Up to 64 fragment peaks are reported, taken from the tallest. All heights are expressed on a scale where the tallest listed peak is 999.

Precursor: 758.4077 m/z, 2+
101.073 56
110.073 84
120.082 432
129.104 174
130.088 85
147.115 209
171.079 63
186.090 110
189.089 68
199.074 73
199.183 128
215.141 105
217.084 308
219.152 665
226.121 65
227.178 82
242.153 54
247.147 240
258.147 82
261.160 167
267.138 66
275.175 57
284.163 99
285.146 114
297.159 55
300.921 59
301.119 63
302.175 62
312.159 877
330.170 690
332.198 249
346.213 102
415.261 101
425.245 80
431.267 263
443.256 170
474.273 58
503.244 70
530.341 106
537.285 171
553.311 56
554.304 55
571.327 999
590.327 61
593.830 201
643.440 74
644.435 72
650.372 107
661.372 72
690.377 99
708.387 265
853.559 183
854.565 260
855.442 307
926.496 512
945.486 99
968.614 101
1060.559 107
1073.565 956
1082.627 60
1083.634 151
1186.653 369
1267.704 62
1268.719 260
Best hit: N[+0.9840]TIIFAFHPQAQK (confidence 0.99)
Chemical formula: C71H106N18O19
Error: +8.4 ppm
Intensity explained: 66%
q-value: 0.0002
From protein: Aldehyde-alcohol dehydrogenase (adhE, A0AB35G039)
Location: 153-165
Precursor neutral mass: 1514.801 Da
Peak assignments: 147.115 -> y1 | 275.175 -> y2 | 346.213 -> y3 | 474.273 -> y4 | 571.327 -> y5 | 708.387 -> y6 | 926.496 -> y8 | 1073.565 -> y9 | 537.285 -> y9^2 | 1186.653 -> y10 | 593.830 -> y10^2 | 650.372 -> y11^2 | 217.084 -> b2 | 330.170 -> b3 | 443.256 -> b4 | 590.327 -> b5 | 945.486 -> b8 | 129.104 -> y1-H2O | 130.088 -> y1-NH3 | 258.147 -> y2-NH3 | 554.304 -> y5-NH3 | 199.074 -> b2-H2O | 312.159 -> b3-H2O | 425.245 -> b4-H2O | 189.089 -> a2 | 302.175 -> a3 | 415.261 -> a4 | 199.183 -> internal II-CO | 215.141 -> internal TI | 226.121 -> internal PQ | 227.178 -> internal II | 297.159 -> internal PQA | 503.244 -> internal FAFH | 101.073 -> imm. Q | 110.073 -> imm. H | 120.082 -> imm. F

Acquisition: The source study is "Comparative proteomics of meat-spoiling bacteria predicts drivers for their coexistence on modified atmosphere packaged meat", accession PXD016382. Sample conditions: material: bacterial cells; medium: meat simulation medium; time: exponential growth phase. Digest: trypsin. Mass spectrometer: Q Exactive HF-X. Fragmentation method: HCD.